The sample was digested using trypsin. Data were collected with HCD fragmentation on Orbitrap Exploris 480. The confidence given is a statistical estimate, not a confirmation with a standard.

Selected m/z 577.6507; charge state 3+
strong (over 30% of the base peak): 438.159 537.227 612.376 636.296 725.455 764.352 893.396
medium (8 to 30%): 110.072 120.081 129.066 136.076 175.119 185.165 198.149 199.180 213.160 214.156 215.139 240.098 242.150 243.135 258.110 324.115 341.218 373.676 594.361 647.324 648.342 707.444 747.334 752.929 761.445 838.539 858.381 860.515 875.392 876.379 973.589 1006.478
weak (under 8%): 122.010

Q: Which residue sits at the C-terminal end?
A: Arginine, symbol R.

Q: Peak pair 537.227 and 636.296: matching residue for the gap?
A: Delta = 99.069; match: valine (V) (residue mass 99.068).

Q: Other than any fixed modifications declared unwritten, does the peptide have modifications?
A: Yes. Mods: methylthio (MMTS) blocking on C14.

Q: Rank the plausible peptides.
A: QIVLTGILEQVVNC[+45.9877]R
P(correct): 99%
Competing matches: none in contention

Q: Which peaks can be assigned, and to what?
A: 175.119 [y1], 324.115 [y2], 438.159 [y3], 537.227 [y4], 636.296 [y5], 764.352 [y6], 893.396 [y7], 1006.478 [y8], 242.150 [b2], 341.218 [b3], 612.376 [b6], 725.455 [b7], 838.539 [b8], 747.334 [y6-NH3], 875.392 [y7-H2O], 876.379 [y7-NH3], 594.361 [b6-H2O], 707.444 [b7-H2O], 214.156 [a2], 185.165 [int IV-CO], 213.160 [int IV], 215.139 [int LT], 240.098 [int EQ-H2O], 243.135 [int LE], 258.110 [int EQ]

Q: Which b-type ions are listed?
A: b2, b3, b6, b7 and b8.